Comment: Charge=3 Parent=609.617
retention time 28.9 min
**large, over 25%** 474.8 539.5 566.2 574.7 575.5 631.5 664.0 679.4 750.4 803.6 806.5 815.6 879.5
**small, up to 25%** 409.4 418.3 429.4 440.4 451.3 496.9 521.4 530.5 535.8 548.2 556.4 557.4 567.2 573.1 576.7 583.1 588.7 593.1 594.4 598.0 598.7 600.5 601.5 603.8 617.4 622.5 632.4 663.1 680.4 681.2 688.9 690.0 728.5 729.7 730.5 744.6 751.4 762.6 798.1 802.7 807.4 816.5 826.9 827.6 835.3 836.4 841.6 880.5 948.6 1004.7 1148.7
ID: HTTFSTC(+57.02)IEAIDFER
Conf.: 0.50
Other contenders: HTTFSTC(+57.02)LEAIDFER [0.50]
The sequence fits with Ile and with Leu.
Precursor neutral mass: 1825.829 Da
Matched peaks, taking the likeliest candidate:
b11++: 631.5
b10++: 574.7
y4: 566.2
b9++: 539.5
y5: 679.4
y6: 750.4
y7: 879.5
b8++: 474.8
y4 iso1: 567.2
parent-H2O+++: 603.8
y5 iso1: 680.4
b14++: 826.9
y3: 451.3
y7 iso1: 880.5
b12++: 688.9
b13++: 762.6
y8++: 496.9
y9++: 576.7
b11-H2O++: 622.5
b9-H2O++: 530.5
b7: 835.3
y7++: 440.4
y6 iso1: 751.4
b8: 948.6
b7-H2O++: 409.4
b10: 1148.7
b7++: 418.3
y12++: 744.6

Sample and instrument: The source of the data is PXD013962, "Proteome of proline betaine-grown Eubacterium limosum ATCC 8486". Sample origin: Eubacterium limosum. The sample: strain: ATCC 8486; material: cells; medium: defined medium with 50 mM proline betaine; treatment: growth substrate proline betaine. Digestion was done with trypsin. The measurements were made on Orbitrap Fusion. Fragment masses are of low resolution, good to about 0.5 m/z.